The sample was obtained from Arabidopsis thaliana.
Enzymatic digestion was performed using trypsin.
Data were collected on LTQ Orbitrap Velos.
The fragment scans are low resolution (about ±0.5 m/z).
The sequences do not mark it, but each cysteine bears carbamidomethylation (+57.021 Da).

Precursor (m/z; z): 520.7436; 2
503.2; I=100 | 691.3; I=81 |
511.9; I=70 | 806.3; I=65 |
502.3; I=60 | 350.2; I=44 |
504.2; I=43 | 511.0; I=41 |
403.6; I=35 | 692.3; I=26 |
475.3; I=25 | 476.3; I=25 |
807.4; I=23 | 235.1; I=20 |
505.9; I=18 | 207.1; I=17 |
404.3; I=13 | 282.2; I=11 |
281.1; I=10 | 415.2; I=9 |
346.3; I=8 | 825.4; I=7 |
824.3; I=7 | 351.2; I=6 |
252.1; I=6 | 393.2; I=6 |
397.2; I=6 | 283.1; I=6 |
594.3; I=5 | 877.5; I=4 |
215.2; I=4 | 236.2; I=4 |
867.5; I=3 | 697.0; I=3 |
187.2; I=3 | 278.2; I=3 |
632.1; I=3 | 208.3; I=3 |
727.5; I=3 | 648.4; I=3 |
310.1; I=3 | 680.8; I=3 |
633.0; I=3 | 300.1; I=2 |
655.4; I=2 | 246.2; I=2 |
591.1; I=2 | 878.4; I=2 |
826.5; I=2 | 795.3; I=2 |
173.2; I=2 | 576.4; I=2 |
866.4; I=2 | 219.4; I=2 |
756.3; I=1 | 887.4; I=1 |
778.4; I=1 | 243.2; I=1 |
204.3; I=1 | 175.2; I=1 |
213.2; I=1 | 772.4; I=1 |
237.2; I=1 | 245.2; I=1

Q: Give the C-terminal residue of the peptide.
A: Arginine [R].

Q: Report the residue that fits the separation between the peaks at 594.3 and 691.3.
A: The gap is 97.0, which matches proline (P), residue mass 97.1.

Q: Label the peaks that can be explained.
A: 246.2: y2+, 393.2: y3+, 594.3: y5+, 691.3: y6+, 346.3: y6++, 806.3: y7+, 403.6: y7++, 877.5: y8+, 235.1: b2+, 350.2: b3+, 648.4: b6+, 795.3: b7+, 207.1: a2+, 511.9: precursor-H2O++, 351.2: b3+ isotope, 692.3: y6+ isotope, 807.4: y7+ isotope, 878.4: y8+ isotope

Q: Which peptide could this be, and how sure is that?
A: YADPSNFAR
How sure: 99%

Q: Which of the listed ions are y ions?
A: y2, y3, y5, y6, y7 and y8.

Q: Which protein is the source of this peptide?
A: Protein SHORT ROOT IN SALT MEDIUM 1 (RSA1, F4IS91), residues 181 to 189; number of other genes with the same peptide: 4.

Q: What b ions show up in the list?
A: b2, b3, b6 and b7.

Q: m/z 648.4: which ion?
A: m/z 648.4 is labelled b6+, which refers to the first 6 residues (YADPSN), charge 1+.